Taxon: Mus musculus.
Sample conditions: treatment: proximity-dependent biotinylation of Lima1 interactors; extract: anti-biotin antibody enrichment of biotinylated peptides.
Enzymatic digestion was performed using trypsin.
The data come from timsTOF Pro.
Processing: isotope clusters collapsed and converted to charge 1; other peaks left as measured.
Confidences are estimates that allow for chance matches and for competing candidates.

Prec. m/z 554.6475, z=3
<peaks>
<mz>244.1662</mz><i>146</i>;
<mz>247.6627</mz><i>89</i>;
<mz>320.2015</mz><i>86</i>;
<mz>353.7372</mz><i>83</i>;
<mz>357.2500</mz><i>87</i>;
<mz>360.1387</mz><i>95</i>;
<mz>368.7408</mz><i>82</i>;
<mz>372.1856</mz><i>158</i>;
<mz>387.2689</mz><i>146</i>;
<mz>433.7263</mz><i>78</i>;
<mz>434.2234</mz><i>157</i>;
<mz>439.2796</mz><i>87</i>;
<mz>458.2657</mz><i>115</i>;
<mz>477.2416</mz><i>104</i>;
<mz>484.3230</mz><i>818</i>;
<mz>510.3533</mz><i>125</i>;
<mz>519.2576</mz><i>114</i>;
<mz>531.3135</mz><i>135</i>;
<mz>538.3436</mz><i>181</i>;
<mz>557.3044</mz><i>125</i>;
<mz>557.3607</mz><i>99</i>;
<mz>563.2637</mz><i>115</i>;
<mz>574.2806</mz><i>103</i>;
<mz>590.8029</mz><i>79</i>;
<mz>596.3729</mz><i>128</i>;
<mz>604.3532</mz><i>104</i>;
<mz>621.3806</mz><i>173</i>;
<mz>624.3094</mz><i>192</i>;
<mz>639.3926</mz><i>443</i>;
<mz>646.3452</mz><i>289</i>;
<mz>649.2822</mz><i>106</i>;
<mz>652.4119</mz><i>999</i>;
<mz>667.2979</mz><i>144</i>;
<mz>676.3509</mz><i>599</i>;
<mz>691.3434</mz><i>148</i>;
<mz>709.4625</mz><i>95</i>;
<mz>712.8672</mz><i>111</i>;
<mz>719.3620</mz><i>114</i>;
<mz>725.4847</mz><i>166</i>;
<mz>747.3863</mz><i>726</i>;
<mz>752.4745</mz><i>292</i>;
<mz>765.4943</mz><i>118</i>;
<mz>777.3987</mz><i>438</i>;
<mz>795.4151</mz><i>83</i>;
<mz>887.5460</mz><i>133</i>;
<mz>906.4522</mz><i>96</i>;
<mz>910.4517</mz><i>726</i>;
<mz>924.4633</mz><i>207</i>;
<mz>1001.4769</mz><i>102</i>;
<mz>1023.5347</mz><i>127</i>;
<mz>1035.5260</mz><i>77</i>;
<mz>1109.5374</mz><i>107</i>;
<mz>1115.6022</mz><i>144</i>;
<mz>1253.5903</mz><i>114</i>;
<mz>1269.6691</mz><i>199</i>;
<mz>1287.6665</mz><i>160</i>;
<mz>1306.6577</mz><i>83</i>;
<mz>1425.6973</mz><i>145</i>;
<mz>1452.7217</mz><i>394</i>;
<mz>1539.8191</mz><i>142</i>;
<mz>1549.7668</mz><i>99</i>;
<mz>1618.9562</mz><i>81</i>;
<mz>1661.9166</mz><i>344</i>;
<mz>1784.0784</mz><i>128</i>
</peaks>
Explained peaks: 244.1662: y2 +PK, 357.2500: y3 +L, 531.3135: y5 +SS, 646.3452: y6 +D, 747.3863: y7 +T, 910.4517: y8 +Y, 1023.5347: y9 +I, 439.2796: b4, 538.3436: b5 +V, 639.3926: b6 +T, 320.2015: b6^2, 752.4745: b7 +I, 458.2657: b8^2 +Y, 621.3806: b6-H2O, 557.3044: b10-H2O^2, 1287.6665: b12-H2O, 510.3533: a5, 1661.9166: parent
Suggested sequence: RKPGVTIYTDSSLPK [0.99]
Elemental formula: C74H124N20O23
Monoisotopic mass: 1660.9148 Da
Precursor mass error: +3.5 ppm
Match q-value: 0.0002
Taxon: Mus musculus
Neutral mass: 1660.921 Da
Order not shown by the fragments: R1-G4, P14-K15